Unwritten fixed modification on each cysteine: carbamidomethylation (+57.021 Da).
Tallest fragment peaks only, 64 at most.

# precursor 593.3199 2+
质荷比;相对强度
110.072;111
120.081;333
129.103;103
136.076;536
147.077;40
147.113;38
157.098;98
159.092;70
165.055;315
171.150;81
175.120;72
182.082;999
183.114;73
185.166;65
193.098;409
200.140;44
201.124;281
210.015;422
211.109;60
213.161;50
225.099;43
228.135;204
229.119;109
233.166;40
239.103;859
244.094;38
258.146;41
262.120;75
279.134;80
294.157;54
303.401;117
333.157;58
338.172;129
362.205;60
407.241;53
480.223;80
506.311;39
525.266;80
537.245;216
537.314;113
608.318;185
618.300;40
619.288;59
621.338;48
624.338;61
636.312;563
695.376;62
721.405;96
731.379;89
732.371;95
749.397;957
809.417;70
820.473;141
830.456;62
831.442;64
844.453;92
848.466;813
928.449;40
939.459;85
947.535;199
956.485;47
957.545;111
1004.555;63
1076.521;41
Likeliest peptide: NLDHGVLVVGY
Certainty: 0.99
Modifications: none | Chemical formula: C54H84N14O16 | Theoretical neutral mass: 1184.6190 Da | Share of listed intensity explained: 69% | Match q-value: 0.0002 | Measured neutral mass: 1184.625 Da | Cleavage: one end was not made by the enzyme | Order not fixed by the main ion series: N1-L2, D3-H4
Annotation:
m/z 110.072: imm H
m/z 129.103: GV-CO internal
m/z 136.076: imm Y
m/z 157.098: GV internal
m/z 182.082: y1
m/z 185.166: VL-CO internal
m/z 200.140: a2
m/z 201.124: LD-CO internal
m/z 211.109: b2-NH3
m/z 213.161: VL internal
m/z 228.135: b2
m/z 229.119: LD internal
m/z 239.103: y2
m/z 294.157: HGV internal
m/z 338.172: y3
m/z 407.241: HGVL internal
m/z 480.223: b4
m/z 537.245: b5
m/z 608.318: a6
m/z 618.300: b6-H2O
m/z 619.288: b6-NH3
m/z 636.312: b6
m/z 721.405: a7
m/z 731.379: b7-H2O
m/z 732.371: b7-NH3
m/z 749.397: b7
m/z 820.473: a8
m/z 830.456: b8-H2O
m/z 831.442: b8-NH3
m/z 848.466: b8
m/z 947.535: b9
m/z 1004.555: b10

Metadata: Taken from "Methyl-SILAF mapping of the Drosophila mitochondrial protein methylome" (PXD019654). The sample under study is from Drosophila melanogaster. The digestion used trypsin. Frag. method: HCD.